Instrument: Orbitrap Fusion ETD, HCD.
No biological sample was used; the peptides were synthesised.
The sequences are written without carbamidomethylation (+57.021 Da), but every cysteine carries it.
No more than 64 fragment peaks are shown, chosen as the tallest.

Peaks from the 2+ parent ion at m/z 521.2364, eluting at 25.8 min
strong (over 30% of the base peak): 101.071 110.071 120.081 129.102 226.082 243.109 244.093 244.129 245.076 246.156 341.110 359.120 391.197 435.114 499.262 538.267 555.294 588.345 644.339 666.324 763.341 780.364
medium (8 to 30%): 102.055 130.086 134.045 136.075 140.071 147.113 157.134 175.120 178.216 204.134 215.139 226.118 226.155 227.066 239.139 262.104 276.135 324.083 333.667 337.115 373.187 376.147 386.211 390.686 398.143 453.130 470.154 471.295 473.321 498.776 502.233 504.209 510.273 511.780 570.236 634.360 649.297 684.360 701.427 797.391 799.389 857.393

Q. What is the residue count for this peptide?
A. 8 amino acid residues.

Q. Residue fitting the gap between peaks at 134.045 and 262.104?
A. Spacing 128.059 -> glutamine (Q), residue mass 128.059.

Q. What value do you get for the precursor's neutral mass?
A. The expression (m/z − 1.00728) × 2 evaluates to 1040.458 Da.

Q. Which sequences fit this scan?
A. KDFFQNQD - 99%

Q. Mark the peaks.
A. 101.071: imm. Q; 120.081: imm. F; 134.045: y1; 226.118: b2-H2O; 243.109: internal QN; 244.093: y2-H2O; 244.129: b2; 245.076: y2-NH3; 262.104: y2; 276.135: internal FQ; 333.667: b5 2+; 359.120: y3-NH3; 373.187: b3-H2O; 376.147: y3; 390.686: b6 2+; 391.197: b3; 504.209: y4; 510.273: a4; 538.267: b4; 649.297: b5-NH3; 666.324: b5; 763.341: b6-NH3; 780.364: b6